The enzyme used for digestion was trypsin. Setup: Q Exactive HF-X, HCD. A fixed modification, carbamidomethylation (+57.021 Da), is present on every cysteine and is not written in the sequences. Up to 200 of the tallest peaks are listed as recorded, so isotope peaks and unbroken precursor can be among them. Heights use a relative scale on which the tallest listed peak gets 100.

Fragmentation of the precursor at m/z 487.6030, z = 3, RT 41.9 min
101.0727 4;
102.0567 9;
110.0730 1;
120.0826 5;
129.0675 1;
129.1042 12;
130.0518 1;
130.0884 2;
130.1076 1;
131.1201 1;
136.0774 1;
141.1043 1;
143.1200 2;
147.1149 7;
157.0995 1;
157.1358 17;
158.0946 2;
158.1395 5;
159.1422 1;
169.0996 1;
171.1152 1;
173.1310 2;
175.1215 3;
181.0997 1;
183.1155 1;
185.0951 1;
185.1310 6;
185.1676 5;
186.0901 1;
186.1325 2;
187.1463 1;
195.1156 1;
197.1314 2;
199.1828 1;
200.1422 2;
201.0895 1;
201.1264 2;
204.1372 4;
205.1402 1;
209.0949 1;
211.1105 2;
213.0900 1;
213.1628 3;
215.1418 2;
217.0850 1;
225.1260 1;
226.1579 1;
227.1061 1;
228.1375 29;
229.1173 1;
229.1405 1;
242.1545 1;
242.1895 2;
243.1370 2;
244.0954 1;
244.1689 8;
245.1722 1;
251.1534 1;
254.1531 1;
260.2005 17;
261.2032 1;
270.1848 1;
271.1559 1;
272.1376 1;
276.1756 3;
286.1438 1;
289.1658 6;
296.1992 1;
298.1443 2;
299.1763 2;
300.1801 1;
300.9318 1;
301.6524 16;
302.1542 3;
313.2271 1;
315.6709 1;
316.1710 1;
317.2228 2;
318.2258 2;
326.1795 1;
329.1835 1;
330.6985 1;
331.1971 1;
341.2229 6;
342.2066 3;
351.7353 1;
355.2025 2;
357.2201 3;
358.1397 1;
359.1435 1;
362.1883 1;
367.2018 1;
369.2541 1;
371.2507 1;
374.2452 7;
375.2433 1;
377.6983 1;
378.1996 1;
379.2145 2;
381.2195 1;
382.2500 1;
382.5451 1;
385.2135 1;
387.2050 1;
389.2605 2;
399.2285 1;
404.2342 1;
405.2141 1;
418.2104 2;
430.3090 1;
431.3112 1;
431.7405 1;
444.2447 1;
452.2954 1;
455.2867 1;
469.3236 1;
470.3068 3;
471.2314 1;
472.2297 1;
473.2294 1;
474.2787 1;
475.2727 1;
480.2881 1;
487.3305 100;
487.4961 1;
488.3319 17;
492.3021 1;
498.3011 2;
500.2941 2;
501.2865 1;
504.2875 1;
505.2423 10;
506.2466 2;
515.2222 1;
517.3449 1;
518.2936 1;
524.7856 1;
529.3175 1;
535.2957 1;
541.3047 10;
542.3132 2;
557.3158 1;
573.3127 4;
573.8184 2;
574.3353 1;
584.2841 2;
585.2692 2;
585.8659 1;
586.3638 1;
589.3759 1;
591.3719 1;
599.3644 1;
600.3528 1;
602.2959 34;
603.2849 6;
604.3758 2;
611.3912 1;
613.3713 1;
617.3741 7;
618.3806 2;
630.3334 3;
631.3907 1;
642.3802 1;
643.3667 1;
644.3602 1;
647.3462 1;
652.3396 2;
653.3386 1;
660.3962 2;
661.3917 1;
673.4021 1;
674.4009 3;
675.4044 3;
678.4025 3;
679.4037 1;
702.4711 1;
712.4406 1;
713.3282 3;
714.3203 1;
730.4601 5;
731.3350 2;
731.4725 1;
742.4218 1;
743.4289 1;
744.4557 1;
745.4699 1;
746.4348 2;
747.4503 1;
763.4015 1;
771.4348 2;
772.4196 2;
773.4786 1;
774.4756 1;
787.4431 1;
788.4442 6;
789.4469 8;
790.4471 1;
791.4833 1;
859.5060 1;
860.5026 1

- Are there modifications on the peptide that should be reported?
  None.

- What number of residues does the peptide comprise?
  The peptide has 12 residues.

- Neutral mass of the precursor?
  Neutral mass = 3 × (m/z − 1.00728) = 1459.787 Da.

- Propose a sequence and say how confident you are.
  FKIVEIEPSENR (99%)

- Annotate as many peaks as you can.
  * 602.30 = y5
* 301.65 = y5²⁺
* 505.24 = y4
* 102.06 = imm(E)
* 617.37 = b5
* 289.17 = y2
* 120.08 = imm(F)
* 730.46 = b6
* 357.22 = b6-NH3²⁺
* 302.15 = y5²⁺ isotope
* 175.12 = y1
* 713.33 = y6-H2O
* 276.18 = b2
* 470.31 = internal KIVE
* 342.21 = internal IVE
* 418.21 = y3
* 584.28 = y5-H2O
* 585.27 = y5-NH3
* 506.25 = y4 isotope
* 618.38 = b5 isotope
* 158.09 = y1-NH3
* 389.26 = b3
* 731.34 = y6
* 271.16 = y2-H2O
* 599.36 = b5-H2O
* 272.14 = y2-NH3
* 860.50 = b7 isotope
* 859.51 = b7
* 371.25 = b3-H2O
* 714.32 = y6-NH3
* 589.38 = a5
* 600.35 = b5-NH3
Probably mixed in: ALNAGDIIGK, charge 2, m/z 486.29; its peaks: y1 147.11, b2 185.13, y2 204.14, b3 299.18, y3 317.22, y4 430.31, y7 673.40, y8 787.44